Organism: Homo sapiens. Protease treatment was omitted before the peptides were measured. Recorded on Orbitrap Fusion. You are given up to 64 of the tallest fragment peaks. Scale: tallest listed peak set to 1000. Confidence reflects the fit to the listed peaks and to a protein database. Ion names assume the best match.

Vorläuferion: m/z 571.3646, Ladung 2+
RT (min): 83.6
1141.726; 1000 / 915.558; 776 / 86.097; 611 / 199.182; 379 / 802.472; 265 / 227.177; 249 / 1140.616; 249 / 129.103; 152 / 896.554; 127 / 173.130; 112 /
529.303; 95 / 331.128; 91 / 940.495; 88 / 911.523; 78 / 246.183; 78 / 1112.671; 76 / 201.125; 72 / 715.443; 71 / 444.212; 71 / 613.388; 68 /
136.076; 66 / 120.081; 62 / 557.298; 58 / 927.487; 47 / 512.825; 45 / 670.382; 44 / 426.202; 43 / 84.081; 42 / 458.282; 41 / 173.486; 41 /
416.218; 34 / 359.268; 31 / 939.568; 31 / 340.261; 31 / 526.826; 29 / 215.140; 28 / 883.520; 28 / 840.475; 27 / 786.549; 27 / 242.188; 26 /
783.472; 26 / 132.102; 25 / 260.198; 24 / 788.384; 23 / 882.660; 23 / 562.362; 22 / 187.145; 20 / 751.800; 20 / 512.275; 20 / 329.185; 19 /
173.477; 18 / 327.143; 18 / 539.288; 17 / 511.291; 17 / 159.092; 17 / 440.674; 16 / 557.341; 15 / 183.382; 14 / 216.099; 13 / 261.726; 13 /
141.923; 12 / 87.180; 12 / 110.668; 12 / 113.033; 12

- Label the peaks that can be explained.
  y2 +KV = 246.183 | y3 +I = 359.268 | y7 = 715.443 | y8 +S = 802.472 | y9 +L = 915.558 | y9^2 = 458.282 | b2 +LI = 227.177 | b3 +L = 340.261 | b7 = 670.382 | b8 +I = 783.472 | b9 +I = 896.554 | b10^2 +K = 512.825 | a2 = 199.182 | prec-H2O^2 = 562.362 | prec = 1141.726 | internal LS-CO = 173.130 | internal LS = 201.125 | internal SGA = 216.099 | internal IK = 242.188 | internal LSGA = 329.185 | internal SGAD = 331.128 | imm(K-NH3) = 84.081 | imm(L/I) = 86.097

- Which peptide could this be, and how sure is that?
  LILSGADIIKV - very high